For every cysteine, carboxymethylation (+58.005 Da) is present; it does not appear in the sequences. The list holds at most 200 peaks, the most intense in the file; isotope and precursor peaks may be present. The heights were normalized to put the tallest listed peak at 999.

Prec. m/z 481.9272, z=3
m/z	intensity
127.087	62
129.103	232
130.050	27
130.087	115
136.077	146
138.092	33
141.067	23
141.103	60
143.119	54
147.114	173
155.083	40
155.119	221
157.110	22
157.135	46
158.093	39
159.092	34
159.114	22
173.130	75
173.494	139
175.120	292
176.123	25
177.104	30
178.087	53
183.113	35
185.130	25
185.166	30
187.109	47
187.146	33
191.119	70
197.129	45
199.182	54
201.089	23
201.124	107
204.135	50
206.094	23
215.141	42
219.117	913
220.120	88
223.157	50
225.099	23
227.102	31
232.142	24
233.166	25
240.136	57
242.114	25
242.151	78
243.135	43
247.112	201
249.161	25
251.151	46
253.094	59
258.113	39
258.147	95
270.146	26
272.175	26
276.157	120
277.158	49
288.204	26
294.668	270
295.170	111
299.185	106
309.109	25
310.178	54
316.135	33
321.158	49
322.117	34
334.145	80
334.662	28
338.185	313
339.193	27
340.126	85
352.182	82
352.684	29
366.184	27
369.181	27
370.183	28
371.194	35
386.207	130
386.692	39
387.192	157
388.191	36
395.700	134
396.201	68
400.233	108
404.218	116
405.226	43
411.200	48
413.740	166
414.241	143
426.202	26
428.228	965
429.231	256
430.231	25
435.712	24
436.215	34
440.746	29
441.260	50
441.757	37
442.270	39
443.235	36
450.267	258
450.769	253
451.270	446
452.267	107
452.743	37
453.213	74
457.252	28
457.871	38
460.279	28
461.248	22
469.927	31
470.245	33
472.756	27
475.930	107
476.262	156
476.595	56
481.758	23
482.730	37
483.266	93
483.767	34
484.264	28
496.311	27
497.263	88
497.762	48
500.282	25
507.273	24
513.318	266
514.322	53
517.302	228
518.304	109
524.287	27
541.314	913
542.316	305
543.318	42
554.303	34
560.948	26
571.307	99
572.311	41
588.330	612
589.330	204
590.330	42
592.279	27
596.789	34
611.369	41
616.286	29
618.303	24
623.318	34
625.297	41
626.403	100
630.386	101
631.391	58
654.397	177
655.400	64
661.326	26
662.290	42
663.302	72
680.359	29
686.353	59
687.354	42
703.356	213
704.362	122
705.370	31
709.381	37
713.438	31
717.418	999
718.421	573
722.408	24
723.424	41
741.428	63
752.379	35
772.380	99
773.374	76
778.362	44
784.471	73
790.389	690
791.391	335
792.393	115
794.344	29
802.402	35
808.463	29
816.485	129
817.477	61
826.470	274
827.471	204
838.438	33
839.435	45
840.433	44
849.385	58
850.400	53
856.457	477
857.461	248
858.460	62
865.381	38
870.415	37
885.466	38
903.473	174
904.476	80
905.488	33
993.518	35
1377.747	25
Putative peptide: RAAEILSDHIYR (near certain, 99%)
Modifications: none
Elemental formula: C63H102N20O19
Precursor error: -2.2 ppm
Explained intensity: 52%
Bonds covered: 9 of 11
Identified fragments: immonium Y 136.077 | y1-H2O 157.110 | y1-NH3 158.093 | LS-CO internal 173.130 | y1 175.120 | y1 iso1 176.123 | LS-H2O internal 183.113 | AE internal 201.089 | LS internal 201.124 | EI-CO internal 215.141 | HI-CO internal 223.157 | DH-CO internal 225.099 | EI internal 243.135 | IY-CO internal 249.161 | HI internal 251.151 | DH internal 253.094 | IY internal 277.158 | y4++ 294.668 | y4++ iso1 295.170 | b3 299.185 | y2-NH3 321.158 | SDH-H2O internal 322.117 | y2 338.185 | SDH internal 340.126 | y5++ 352.182 | y5++ iso1 352.684 | y6-H2O++ 386.692 | y6++ 395.700 | y6++ iso1 396.201 | a4 400.233 | b4-NH3 411.200 | b4 428.228 | b4 iso1 429.231 | b4 iso2 430.231 | y7-H2O++ 443.235 | y3 451.270 | LSDH internal 453.213 | precursor-H2O+++ 475.930 | precursor-H2O+++ iso1 476.262 | precursor-H2O+++ iso2 476.595 | b9++ 497.263 | b9++ iso1 497.762 | a5 513.318 | a5 iso1 514.322 | b5-NH3 524.287 | b5 541.314 | b5 iso1 542.316 | b5 iso2 543.318 | y4-NH3 571.307 | y4-NH3 iso1 572.311 | y4 588.330 | y4 iso1 589.330 | y4 iso2 590.330 | a6 626.403 | b6 654.397 | b6 iso1 655.400 | y5 703.356 | y5 iso1 704.362 | y5 iso2 705.370 | a7 713.438 | b7-H2O 723.424 | b7 741.428 | y6-H2O 772.380 | y6 790.389 | y6 iso1 791.391 | y6 iso2 792.393 | b8-NH3 839.435 | b8-NH3 iso1 840.433 | b8 856.457 | b8 iso1 857.461 | b8 iso2 858.460 | y7-H2O 885.466 | y7 903.473 | y7 iso1 904.476 | b9 993.518

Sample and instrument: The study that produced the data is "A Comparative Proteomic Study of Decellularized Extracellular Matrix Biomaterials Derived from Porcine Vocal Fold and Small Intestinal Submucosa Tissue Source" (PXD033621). Derived from Sus scrofa. The enzyme used for digestion was trypsin. Mass spectrometer: Orbitrap Fusion.